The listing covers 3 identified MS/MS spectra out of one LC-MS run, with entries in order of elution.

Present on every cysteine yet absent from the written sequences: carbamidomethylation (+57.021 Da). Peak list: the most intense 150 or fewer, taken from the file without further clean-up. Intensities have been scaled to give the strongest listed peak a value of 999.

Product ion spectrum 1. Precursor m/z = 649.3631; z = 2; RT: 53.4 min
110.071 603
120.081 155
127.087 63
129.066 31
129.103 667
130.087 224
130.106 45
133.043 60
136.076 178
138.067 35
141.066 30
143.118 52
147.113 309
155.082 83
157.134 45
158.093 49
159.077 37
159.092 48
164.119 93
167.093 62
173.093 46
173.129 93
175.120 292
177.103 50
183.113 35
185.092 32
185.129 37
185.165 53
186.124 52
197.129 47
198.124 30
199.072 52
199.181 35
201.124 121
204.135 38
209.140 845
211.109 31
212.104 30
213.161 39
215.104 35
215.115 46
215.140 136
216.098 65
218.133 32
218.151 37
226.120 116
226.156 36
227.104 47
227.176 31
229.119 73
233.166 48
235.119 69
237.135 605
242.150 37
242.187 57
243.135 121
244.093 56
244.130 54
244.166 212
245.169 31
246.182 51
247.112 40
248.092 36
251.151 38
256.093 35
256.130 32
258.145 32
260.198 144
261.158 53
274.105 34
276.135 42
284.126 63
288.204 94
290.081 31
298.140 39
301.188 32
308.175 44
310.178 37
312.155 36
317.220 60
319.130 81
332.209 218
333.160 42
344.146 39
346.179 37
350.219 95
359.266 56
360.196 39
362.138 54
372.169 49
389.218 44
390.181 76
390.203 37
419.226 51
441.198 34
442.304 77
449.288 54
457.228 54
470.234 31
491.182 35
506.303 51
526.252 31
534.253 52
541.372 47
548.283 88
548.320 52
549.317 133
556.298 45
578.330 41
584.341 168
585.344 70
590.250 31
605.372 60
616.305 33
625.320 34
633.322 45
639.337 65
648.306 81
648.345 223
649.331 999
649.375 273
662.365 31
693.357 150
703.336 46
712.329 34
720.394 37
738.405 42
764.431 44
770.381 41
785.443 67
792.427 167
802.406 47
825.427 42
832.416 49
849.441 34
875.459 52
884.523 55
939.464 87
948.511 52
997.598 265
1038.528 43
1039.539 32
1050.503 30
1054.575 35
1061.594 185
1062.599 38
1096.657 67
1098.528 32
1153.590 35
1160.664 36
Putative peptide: HVLVEDVM(+15.99)VLK
Confidence: 99%
Mass error: +0.4 ppm
Interpreted peaks:
y1: 147.113
y2: 260.198
y3: 359.266
y4: 506.303
y5: 605.372
y6: 720.394
y7: 849.441
y8: 948.511
y9: 1061.594
y10: 1160.664
b2: 237.135
b3: 350.219
b4: 449.288
b5: 578.330
b6: 693.357
b7: 792.427
b8: 939.464
b8++: 470.234
b9: 1038.528
y1-H2O: 129.103
y1-NH3: 130.087
y2-H2O: 242.187
y4-CH4SO: 442.304
y5-CH4SO: 541.372
y7-CH4SO: 785.443
y7-NH3: 832.416
y9-CH4SO: 997.598
y10-CH4SO: 1096.657
b3-H2O: 332.209
b8-CH4SO: 875.459
a2: 209.140
a7: 764.431
internal VED: 344.146
internal VM(+15.99)V: 346.179
internal M(+15.99)VL: 360.196
internal DVM(+15.99): 362.138
internal LVED: 457.228
internal EDVM(+15.99): 491.182
imm(H): 110.071
y1-H2O isotope: 130.106
b9 isotope: 1039.539
y9 isotope: 1062.599

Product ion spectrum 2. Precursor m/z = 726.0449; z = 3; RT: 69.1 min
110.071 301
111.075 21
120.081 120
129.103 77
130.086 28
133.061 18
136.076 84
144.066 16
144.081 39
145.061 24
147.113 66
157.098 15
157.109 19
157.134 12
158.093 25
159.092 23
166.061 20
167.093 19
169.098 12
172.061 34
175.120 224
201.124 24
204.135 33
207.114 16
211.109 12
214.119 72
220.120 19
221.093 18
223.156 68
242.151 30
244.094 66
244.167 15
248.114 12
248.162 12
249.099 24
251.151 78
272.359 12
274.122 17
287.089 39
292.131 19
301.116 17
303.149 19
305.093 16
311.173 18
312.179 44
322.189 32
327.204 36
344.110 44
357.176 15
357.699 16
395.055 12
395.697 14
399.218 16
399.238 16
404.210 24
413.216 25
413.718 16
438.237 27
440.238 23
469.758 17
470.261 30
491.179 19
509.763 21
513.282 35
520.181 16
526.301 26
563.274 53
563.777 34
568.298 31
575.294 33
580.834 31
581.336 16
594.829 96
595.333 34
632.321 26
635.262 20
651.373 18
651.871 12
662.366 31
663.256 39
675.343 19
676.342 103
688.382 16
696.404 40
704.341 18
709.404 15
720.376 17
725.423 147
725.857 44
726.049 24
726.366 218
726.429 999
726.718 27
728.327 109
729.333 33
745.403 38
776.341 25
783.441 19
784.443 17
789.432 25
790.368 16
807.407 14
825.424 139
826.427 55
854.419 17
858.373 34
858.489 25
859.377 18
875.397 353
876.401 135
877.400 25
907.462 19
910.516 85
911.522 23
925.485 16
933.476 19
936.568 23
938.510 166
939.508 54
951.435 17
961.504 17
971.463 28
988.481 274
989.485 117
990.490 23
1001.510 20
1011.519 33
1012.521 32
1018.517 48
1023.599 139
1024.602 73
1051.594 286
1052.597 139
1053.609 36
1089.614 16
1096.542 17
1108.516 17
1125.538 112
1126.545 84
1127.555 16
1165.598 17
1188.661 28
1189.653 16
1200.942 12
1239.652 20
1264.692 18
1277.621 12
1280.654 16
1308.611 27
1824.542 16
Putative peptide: DQLRPSQLLHLFCQQHR
Confidence: 99%
Mass error: +0.4 ppm
Interpreted peaks:
y1: 175.120
y2: 312.179
y3: 440.238
y4: 568.298
y5: 728.327
y6: 875.397
y7: 988.481
y8: 1125.538
y8++: 563.274
b2: 244.094
b3: 357.176
b4: 513.282
b7: 825.424
b7++: 413.216
b8: 938.510
b8++: 469.758
b9: 1051.594
b9++: 526.301
b10: 1188.661
b10++: 594.829
b11++: 651.373
b16++: 1001.510
y1-H2O: 157.109
y1-NH3: 158.093
y6-NH3: 858.373
y7-NH3: 971.463
y8-NH3: 1108.516
b7-H2O: 807.407
b7-H2O++: 404.210
a8: 910.516
a9: 1023.599
precursor-NH3+++: 720.376
precursor+++: 726.049
internal LH-CO: 223.156
internal QL: 242.151
internal LH: 251.151
imm(H): 110.071
imm(F): 120.081
imm(H) isotope: 111.075
b7++ isotope: 413.718
y8++ isotope: 563.777
b10++ isotope: 595.333
b11++ isotope: 651.871
y5 isotope: 729.333
b7 isotope: 826.427
y6-NH3 isotope: 859.377
y6 isotope: 876.401
y6 2nd isotope: 877.400
a8 isotope: 911.522
b8 isotope: 939.508
y7 isotope: 989.485
y7 2nd isotope: 990.490
a9 isotope: 1024.602
b9 isotope: 1052.597
b9 2nd isotope: 1053.609
y8 isotope: 1126.545
y8 2nd isotope: 1127.555

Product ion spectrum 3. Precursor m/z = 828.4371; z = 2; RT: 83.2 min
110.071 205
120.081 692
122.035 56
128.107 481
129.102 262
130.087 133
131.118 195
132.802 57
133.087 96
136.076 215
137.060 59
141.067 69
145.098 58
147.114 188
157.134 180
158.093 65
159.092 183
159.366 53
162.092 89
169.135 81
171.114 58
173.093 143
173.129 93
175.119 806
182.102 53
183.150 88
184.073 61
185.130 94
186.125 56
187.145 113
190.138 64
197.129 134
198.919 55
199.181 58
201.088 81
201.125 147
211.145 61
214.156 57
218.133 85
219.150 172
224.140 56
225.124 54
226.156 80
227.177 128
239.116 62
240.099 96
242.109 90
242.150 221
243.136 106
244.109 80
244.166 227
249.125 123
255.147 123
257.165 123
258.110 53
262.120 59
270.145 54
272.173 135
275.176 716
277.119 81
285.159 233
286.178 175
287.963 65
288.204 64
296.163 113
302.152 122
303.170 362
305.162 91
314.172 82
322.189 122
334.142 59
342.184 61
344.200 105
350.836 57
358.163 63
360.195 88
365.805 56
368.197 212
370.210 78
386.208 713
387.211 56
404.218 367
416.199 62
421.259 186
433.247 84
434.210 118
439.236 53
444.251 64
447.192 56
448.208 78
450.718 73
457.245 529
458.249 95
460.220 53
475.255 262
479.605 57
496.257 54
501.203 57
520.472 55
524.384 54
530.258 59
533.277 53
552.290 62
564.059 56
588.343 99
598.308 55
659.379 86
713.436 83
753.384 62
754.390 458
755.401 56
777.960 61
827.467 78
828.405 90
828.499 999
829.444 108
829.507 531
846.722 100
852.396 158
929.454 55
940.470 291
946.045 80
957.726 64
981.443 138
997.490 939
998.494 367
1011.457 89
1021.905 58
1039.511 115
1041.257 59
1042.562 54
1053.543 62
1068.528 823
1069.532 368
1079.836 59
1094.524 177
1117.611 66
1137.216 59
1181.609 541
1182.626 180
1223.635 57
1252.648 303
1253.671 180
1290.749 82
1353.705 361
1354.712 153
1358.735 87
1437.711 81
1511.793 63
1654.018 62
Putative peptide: (+42.01)-LFTALAGWGFEVFR
Confidence: 99%
Mass error: +5.4 ppm
Interpreted peaks:
y1: 175.119
y2: 322.189
y3: 421.259
y6: 754.390
y7: 940.470
y8: 997.490
y9: 1068.528
y10: 1181.609
y11: 1252.648
y12: 1353.705
b2: 303.170
b3: 404.218
b4: 475.255
b5: 588.343
b6: 659.379
y1-NH3: 158.093
y2-NH3: 305.162
y4-NH3: 533.277
b2-H2O: 285.159
b3-H2O: 386.208
b4-H2O: 457.245
a1: 128.107
a2: 275.176
internal TA-CO: 145.098
internal AL-CO: 157.134
internal TA: 173.093
internal AL: 185.130
internal LAG: 242.150
internal GW: 244.109
internal FT: 249.125
internal FE: 277.119
internal TAL: 286.178
internal GFE: 334.142
internal FTAL: 433.247
imm(F): 120.081
imm(W): 159.092
b3-H2O isotope: 387.211
b4-H2O isotope: 458.249
y8 isotope: 998.494
y9 isotope: 1069.532
y12 isotope: 1354.712

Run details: The material is from Homo sapiens. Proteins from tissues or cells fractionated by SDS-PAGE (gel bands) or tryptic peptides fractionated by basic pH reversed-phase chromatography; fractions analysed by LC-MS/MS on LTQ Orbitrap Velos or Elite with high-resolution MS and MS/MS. The sample: clinical group: histologically normal; time: adult; material: liver; extract: SDS-PAGE gel protein fractionation; method: gel fractionation, LTQ Orbitrap Elite; fraction: 02. The proteins had been digested by trypsin. Precursor fragmentation: HCD.